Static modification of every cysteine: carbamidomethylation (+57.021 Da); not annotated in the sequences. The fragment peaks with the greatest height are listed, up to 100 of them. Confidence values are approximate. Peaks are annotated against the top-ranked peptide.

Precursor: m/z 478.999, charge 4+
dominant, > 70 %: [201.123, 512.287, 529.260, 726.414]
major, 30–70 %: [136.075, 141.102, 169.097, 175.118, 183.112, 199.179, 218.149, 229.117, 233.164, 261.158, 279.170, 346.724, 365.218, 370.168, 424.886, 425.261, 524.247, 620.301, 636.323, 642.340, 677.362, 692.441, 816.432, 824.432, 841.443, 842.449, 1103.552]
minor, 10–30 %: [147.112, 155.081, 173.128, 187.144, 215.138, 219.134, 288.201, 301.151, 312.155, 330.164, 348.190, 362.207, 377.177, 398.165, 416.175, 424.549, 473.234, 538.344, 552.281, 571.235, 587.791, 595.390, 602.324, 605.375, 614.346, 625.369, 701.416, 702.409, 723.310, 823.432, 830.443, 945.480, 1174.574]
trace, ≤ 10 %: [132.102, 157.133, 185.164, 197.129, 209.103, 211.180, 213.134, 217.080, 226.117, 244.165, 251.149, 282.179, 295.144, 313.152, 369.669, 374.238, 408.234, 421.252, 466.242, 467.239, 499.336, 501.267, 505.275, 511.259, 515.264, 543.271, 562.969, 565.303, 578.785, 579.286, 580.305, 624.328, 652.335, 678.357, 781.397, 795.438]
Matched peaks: immonium Y 136.075; b2-NH3 169.097; y1 175.118; y3++ 213.134; int(PAG) 226.117; y4-NH3++ 261.158; int(LPA) 282.179; y2 288.201; b3 301.151; b4-H2O 398.165; y3-NH3 408.234; b4 416.175; y11+++ 424.549; y11+++ 13C 424.886; y3 425.261; y7++ 473.234; a5 501.267; b5-H2O 511.259; y8-NH3++ 515.264; b5 529.260; y4 538.344; y9-H2O++ 543.271; y9++ 552.281; int(PAGTED) 571.235; y10-H2O++ 578.785; y10-NH3++ 579.286; b16+++ 580.305; y10++ 587.791; a6 614.346; b6-H2O 624.328; y11++ 636.323; b6 642.340; y5 701.416; y6 816.432; y7 945.480; y9 1103.552; y10 1174.574
ID: KGDDLLPAGTEDYIHIR
Assignment confidence: firm
Also possible: nothing close
Modifications: none | Molecular formula: C84H133N23O28 | Theoretical neutral mass: 1911.9690 Da | Matched intensity: 35% | Precursor neutral mass: 1911.967 Da | Order taken from the database: K1-D3, G9-T10

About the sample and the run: Species sampled: Homo sapiens. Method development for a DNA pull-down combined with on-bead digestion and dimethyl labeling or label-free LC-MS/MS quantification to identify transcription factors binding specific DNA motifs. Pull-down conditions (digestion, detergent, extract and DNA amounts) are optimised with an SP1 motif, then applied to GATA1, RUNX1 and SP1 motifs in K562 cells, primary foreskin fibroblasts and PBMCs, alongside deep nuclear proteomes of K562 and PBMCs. The sample: strain: K562; treatment: none (nuclear proteome); extract: nuclear extract, FASP digest; method: label-free, UPS2 spike-in. Peptides were fragmented with HCD.